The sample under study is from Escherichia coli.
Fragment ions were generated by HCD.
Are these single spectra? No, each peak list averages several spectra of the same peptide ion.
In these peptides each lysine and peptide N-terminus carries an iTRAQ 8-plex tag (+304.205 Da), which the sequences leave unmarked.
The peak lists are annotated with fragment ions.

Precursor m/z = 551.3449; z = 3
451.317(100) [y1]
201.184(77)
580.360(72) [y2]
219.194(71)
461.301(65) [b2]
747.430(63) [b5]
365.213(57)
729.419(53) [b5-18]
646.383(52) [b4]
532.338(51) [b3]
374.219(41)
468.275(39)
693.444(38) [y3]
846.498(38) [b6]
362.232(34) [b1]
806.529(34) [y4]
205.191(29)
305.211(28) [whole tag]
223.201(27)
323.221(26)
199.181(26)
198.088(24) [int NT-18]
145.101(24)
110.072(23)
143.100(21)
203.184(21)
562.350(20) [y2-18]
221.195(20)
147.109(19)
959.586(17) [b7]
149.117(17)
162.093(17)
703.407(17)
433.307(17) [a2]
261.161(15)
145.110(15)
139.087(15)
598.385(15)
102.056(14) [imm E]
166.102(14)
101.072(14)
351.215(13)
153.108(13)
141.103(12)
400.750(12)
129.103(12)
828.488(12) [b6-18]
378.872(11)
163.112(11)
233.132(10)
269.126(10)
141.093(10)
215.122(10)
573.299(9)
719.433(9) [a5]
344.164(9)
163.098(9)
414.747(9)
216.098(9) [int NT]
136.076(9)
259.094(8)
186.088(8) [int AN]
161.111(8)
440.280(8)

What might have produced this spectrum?
GVANTVLIEK
Match confidence: 0.99